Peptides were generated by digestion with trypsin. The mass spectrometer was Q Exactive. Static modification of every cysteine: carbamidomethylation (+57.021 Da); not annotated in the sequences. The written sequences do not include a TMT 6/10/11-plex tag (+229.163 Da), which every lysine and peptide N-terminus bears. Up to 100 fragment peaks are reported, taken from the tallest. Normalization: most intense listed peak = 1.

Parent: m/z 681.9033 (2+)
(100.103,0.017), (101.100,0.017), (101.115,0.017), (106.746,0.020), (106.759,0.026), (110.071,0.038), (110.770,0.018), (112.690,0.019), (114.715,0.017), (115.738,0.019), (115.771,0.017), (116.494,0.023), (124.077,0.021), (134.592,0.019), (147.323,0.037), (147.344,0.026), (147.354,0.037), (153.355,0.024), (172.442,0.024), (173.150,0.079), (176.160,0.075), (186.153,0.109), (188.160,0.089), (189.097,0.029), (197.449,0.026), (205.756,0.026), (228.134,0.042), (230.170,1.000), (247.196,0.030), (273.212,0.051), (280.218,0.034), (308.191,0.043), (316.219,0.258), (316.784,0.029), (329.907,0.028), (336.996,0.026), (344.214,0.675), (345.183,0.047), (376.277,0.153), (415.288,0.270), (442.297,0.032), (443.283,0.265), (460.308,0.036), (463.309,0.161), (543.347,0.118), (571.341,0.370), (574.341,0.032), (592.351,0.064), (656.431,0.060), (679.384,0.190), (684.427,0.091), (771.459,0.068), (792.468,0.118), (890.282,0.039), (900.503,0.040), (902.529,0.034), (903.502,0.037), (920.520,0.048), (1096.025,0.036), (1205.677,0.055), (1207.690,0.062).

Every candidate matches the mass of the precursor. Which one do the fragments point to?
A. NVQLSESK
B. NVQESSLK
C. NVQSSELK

(A)

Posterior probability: 99%
Labelled peaks: internal-VQ = 228.134 | whole tag = 230.170 | a1 = 316.219 | b1 = 344.214 | y1 = 376.277 | a2 = 415.288 | b2 = 443.283 | y2 = 463.309 | a3 = 543.347 | b3 = 571.341 | y3-18 = 574.341 | y3 = 592.351 | a4 = 656.431 | y4 = 679.384 | b4 = 684.427 | b5 = 771.459 | y5 = 792.468 | b6 = 900.503 | y6-17 = 903.502 | y6 = 920.520